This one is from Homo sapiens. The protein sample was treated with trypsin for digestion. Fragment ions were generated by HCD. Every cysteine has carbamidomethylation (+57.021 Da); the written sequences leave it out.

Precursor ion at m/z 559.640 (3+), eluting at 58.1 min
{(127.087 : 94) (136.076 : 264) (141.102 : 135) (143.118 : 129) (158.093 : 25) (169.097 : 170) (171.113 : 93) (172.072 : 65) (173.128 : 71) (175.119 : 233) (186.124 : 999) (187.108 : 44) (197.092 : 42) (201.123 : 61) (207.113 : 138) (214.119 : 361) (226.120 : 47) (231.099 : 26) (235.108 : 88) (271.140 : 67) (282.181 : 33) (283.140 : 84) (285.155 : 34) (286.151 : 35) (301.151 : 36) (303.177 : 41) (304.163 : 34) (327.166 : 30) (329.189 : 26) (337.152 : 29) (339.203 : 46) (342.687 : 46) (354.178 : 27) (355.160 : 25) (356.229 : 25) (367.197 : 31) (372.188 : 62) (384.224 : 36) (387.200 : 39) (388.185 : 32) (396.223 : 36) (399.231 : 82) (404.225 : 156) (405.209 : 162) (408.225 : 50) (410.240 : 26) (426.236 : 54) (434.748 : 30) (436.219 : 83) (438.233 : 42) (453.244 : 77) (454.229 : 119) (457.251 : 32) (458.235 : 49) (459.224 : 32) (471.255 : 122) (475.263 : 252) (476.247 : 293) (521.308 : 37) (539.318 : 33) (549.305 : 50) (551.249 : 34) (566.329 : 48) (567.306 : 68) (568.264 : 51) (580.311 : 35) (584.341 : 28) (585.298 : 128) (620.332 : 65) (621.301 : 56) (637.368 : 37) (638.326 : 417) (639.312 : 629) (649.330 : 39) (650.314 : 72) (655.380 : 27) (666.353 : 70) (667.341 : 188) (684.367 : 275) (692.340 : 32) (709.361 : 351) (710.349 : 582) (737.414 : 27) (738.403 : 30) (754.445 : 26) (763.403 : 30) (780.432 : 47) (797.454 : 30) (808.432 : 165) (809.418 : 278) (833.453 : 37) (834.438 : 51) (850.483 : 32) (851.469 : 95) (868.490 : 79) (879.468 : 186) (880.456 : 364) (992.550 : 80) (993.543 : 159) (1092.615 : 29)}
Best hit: NVSLGNVLAVAYATQ[+0.9840]R, probability 0.50 / NVSLGNVLAVAYATQR isolated at M+1, probability 0.45
Deamidation and a 13C precursor both add about 1 Da.
Precursor neutral mass: 1675.898 Da
Fragment annotation, taking the likeliest candidate: immonium Y 136.076, int LG-CO 143.118, y(1)-NH3 158.093, int VS-H2O 169.097, int LG 171.113, int GN 172.072, int SL-CO 173.128, y(1) 175.119, a(2) 186.124, int VS 187.108, b(2)-NH3 197.092, int SL 201.123, int AY-CO 207.113, b(2) 214.119, int TQ[+0.9840] 231.099, int AY 235.108, int GNV 271.140, b(3)-H2O 283.140, int LGN 285.155, y(2)-H2O 286.151, b(3) 301.151, y(2) 304.163, int SLGN 372.188, int LGNV 384.224, y(3)-H2O 387.200, y(3)-NH3 388.185, b(4)-H2O 396.223, y(3) 405.209, b(5)-H2O 453.244, b(5)-NH3 454.229, y(4)-H2O 458.235, y(4)-NH3 459.224, b(5) 471.255, y(4) 476.247, b(6) 585.298, y(5)-H2O 621.301, y(5) 639.312, b(7)-H2O 666.353, b(7)-NH3 667.341, b(7) 684.367, y(6)-H2O 692.340, y(6) 710.349, b(8)-NH3 780.432, b(8) 797.454, y(7) 809.418, b(9)-H2O 850.483, b(9)-NH3 851.469, b(9) 868.490, y(8) 880.456, y(9) 993.543, y(10) 1092.615